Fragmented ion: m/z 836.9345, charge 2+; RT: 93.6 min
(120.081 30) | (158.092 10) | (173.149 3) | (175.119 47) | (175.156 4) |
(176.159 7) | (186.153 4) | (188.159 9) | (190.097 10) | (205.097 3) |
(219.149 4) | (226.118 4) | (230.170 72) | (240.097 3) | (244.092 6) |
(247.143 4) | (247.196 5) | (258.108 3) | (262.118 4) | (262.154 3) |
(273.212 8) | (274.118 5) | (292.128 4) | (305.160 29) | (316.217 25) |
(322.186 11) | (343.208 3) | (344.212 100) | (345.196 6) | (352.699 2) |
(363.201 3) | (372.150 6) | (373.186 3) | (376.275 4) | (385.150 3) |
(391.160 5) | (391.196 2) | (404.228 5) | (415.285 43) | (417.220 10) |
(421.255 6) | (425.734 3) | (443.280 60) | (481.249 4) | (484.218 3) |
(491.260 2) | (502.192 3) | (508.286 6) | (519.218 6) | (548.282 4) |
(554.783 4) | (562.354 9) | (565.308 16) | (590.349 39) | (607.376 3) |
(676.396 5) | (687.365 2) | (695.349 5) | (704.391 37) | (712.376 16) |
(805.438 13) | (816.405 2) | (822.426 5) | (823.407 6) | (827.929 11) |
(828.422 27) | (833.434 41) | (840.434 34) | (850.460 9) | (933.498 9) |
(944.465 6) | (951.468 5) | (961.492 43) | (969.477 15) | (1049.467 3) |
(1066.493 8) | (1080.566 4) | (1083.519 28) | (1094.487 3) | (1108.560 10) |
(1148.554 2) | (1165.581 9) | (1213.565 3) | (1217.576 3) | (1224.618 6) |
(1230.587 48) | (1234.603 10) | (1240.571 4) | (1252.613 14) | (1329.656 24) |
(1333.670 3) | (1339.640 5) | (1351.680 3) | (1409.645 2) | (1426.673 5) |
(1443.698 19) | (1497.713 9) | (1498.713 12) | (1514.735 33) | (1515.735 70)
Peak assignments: 120.081 -> F immonium | 158.092 -> y1-NH3 | 175.119 -> y1 | 205.097 -> internal FG | 219.149 -> internal VF-CO | 230.170 -> whole tag | 240.097 -> internal EQ-H2O | 244.092 -> internal NE | 247.143 -> internal VF | 258.108 -> internal EQ | 262.118 -> internal FN | 274.118 -> internal FGS-H2O | 292.128 -> internal FGS | 305.160 -> y2-NH3 | 316.217 -> a1 | 322.186 -> y2 | 344.212 -> b1 | 372.150 -> internal NEQ | 391.160 -> internal FNE | 391.196 -> internal FGSV | 404.228 -> y3-NH3 | 415.285 -> a2 | 421.255 -> y3 | 443.280 -> b2 | 491.260 -> y4-NH3 | 508.286 -> y4 | 519.218 -> internal FNEQ | 548.282 -> y5-NH3 | 562.354 -> a3 | 565.308 -> y5 | 590.349 -> b3 | 676.396 -> a4 | 687.365 -> b4-NH3 | 695.349 -> y6-NH3 | 704.391 -> b4 | 712.376 -> y6 | 805.438 -> a5 | 816.405 -> b5-NH3 | 822.426 -> y7-H2O | 823.407 -> y7-NH3 | 827.929 -> prec-H2O^2 | 828.422 -> prec-NH3^2 | 833.434 -> b5 | 840.434 -> y7 | 933.498 -> a6 | 944.465 -> b6-NH3 | 951.468 -> y8-H2O | 961.492 -> b6 | 969.477 -> y8 | 1066.493 -> y9-NH3 | 1080.566 -> a7 | 1083.519 -> y9 | 1108.560 -> b7 | 1148.554 -> b8-NH3 | 1165.581 -> b8 | 1213.565 -> y10-NH3 | 1224.618 -> a9 | 1230.587 -> y10 | 1234.603 -> b9-H2O | 1252.613 -> b9 | 1329.656 -> y11 | 1333.670 -> b10-H2O | 1351.680 -> b10
Leading candidate: (tmt)-NVFNEQFGSVFR, very strong, 99%
Calculated monoisotopic mass: 1671.8572 Da
Precursor mass error: -1.6 ppm
Explained intensity: 78%
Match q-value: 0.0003
Precursor neutral mass: 1671.854 Da

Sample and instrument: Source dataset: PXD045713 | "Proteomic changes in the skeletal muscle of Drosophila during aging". The sample was sourced from Drosophila melanogaster. Conditions of this sample: run type: fraction series; strain: w1118; material: thorax (skeletal muscle), male; mixed conditions: age 1 week and 8 weeks; fraction: 4. Protein digestion was performed with trypsin. Fragmentation was carried out by HCD, with Orbitrap Fusion as the instrument.